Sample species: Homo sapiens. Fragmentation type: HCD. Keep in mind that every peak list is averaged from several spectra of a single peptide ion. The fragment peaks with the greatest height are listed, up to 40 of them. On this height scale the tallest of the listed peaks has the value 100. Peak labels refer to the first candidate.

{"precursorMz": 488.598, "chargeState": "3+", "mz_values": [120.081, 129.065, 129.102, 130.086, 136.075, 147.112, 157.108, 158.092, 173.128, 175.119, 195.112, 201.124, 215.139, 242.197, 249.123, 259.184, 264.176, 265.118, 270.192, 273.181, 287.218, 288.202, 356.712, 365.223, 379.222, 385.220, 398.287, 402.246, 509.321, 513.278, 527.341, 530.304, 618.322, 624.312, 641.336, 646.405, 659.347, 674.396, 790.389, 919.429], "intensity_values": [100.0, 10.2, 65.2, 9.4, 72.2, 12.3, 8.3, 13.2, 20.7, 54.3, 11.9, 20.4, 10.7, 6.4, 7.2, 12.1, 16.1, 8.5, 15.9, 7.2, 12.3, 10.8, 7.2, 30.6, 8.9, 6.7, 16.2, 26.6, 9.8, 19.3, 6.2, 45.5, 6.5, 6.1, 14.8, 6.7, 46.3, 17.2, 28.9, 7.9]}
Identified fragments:
175.119,y1+ +R
288.202,y2+ +L
402.246,y3+ +N
530.304,y4+ +Q
659.347,y5+ +E
790.389,y6+ +M
919.429,y7+ +E
270.192,b2+ +RI
398.287,b3+ +K
273.181,b4++ +F
674.396,b5+ +E
157.108,y1-H2O+
158.092,y1-NH3+
385.220,y3-NH3+
513.278,y4-NH3+
641.336,y5-H2O+
527.341,b4-H2O+
264.176,b4-H2O++
242.197,a2+
646.405,a5+
120.081,immonium F
First choice: RIKFEMEQNLR [0.99]
PTMs: none | Chemical formula: C63H106N20O18S | Theoretical neutral mass: 1462.7715 Da | Explained intensity: 58% | Bonds covered: 9 of 10 | Protein match: Keratin, type I cytoskeletal 9 (KRT9, P35527) | Residues: 240-250 | Residues whose order the peaks leave open: R1-I2